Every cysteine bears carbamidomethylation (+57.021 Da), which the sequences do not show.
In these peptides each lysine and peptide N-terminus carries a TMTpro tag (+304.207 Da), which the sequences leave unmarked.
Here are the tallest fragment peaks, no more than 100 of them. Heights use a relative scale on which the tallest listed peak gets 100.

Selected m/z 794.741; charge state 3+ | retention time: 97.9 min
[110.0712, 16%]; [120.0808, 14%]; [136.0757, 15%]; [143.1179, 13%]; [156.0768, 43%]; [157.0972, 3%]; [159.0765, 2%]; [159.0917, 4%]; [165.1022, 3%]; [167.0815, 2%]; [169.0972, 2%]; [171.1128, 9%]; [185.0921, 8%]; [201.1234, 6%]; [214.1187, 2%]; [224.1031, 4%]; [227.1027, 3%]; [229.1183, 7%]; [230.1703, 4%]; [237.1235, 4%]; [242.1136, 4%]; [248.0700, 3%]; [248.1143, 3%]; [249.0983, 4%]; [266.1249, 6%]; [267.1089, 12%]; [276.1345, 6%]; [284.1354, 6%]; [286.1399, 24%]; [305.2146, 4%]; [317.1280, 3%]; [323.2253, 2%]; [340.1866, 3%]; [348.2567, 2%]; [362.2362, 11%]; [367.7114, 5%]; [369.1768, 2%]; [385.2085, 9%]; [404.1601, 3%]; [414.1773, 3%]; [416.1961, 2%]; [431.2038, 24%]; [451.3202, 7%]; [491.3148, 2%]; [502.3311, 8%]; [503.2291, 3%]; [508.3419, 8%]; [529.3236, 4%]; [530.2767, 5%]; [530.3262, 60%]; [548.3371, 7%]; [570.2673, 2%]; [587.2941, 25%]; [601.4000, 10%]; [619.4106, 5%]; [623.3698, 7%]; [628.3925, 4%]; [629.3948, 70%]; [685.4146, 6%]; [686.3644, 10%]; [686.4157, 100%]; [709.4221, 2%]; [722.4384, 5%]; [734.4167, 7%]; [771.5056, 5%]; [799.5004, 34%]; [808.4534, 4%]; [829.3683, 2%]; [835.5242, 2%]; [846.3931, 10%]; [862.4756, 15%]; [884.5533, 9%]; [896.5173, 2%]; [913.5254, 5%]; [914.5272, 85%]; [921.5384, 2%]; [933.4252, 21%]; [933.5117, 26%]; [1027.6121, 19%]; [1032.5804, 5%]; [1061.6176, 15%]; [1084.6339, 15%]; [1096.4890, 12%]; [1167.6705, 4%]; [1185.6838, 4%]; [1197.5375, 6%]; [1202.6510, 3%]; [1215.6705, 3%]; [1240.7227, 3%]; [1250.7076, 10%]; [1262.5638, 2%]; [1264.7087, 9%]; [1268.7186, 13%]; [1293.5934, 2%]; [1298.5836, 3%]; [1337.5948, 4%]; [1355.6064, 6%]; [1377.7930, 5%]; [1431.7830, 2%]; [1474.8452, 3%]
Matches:
* GPAVGIDLGTTYSCVGVFQH (99%)
Elemental formula: C100[13C]7H165N25[15N]2O32S
Calculated mass: 2381.2010 Da
Intensity explained: 76%
Bonds covered: 18 of 19
Stretches of unproven order: P2-A3
Fragment annotation: y1 at 156.0768; y2 at 284.1354; y3 at 431.2038; y4 at 530.2767; y5 at 587.2941; y6 at 686.3644; y7 at 846.3931; y8 at 933.4252; y9 at 1096.4890; y10 at 1197.5375; y11 at 1298.5836; y12 at 1355.6064; b1 at 362.2362; b3 at 530.3262; b4 at 629.3948; b5 at 686.4157; b6 at 799.5004; b7 at 914.5272; b8 at 1027.6121; b9 at 1084.6339; b10 at 1185.6838; y2-H2O at 266.1249; y2-NH3 at 267.1089; y3-NH3 at 414.1773; y5-NH3 at 570.2673; y7-NH3 at 829.3683; y12-H2O at 1337.5948; b7-H2O at 896.5173; b10-H2O at 1167.6705; b11-H2O at 1268.7186; b12-H2O at 1431.7830; a3 at 502.3311; a4 at 601.4000; a6 at 771.5056; internal AV-CO at 143.1179; internal VG at 157.0972; internal GT at 159.0765; internal PA at 169.0972; internal AV at 171.1128; internal ID-CO at 201.1234; internal ID at 229.1183; internal SC at 248.0700; internal FQ at 276.1345; internal GID at 286.1399; internal CVG at 317.1280; internal VGID at 385.2085; internal SCVG at 404.1601; internal CVGV at 416.1961; imm H at 110.0712; imm F at 120.0808; imm Y at 136.0757; cleaved tag at 305.2146

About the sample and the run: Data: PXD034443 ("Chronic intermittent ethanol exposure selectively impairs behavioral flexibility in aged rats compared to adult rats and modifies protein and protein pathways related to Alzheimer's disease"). This one is from Rattus norvegicus. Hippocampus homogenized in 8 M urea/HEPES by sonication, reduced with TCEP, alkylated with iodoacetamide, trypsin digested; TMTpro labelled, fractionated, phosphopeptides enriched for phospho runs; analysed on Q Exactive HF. Experimental condition: material: hippocampus; time: young adult (8 weeks old at start); tmt mix: ethanol gavage and water gavage rats; fraction: 5. Digestion enzyme: trypsin. Measurements were performed with Q Exactive HF as the instrument.